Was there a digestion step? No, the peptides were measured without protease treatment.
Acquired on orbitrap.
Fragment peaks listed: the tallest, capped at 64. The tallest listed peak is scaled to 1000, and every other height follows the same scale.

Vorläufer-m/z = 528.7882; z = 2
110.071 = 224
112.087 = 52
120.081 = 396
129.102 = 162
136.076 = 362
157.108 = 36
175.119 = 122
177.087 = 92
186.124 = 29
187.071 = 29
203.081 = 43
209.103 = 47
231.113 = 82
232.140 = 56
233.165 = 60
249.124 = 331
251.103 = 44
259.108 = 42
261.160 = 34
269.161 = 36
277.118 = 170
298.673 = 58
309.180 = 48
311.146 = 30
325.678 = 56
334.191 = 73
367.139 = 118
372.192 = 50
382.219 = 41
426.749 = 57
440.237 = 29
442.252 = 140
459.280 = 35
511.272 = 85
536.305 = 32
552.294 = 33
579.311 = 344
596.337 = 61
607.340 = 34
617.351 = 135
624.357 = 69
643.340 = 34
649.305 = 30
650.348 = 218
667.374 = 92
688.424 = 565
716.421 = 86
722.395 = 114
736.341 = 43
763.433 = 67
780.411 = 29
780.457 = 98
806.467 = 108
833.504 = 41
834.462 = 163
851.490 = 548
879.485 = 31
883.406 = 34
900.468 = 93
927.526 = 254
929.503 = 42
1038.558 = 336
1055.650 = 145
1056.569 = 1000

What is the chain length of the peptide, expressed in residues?
Number of residues: 9.

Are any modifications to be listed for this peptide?
Negative.

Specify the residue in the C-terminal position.
Arginine, i.e. R.

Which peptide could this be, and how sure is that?
EFLAHARGR, secure

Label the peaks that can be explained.
1056.569 is prec; 120.081 is immonium F; 579.311 is y5-NH3; 249.124 is a2; 927.526 is y8; 110.071 is immonium H; 650.348 is y6-NH3; 277.118 is b2; 442.252 is y4-NH3; 175.119 is y1; 780.457 is y7; 667.374 is y6; 334.191 is y6++; 763.433 is y7-NH3; 596.337 is y5; 298.673 is y5++; 232.140 is y2; 325.678 is y6-NH3++; 112.087 is immonium R-NH3; 372.192 is b3-H2O; 259.108 is b2-H2O; 382.219 is y7-NH3++; 157.108 is y1-H2O; 459.280 is y4

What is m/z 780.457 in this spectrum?
The ion at m/z 780.457 is y7, corresponding to the last 7 residues (LAHARGR), charge 1+.

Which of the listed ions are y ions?
y1, y2, y4, y5, y6, y7 and y8.

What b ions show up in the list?
b2.

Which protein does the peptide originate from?
Vacuolar protein sorting-associated protein 51 homolog (VPS51, Q9UID3), residues 271 to 279.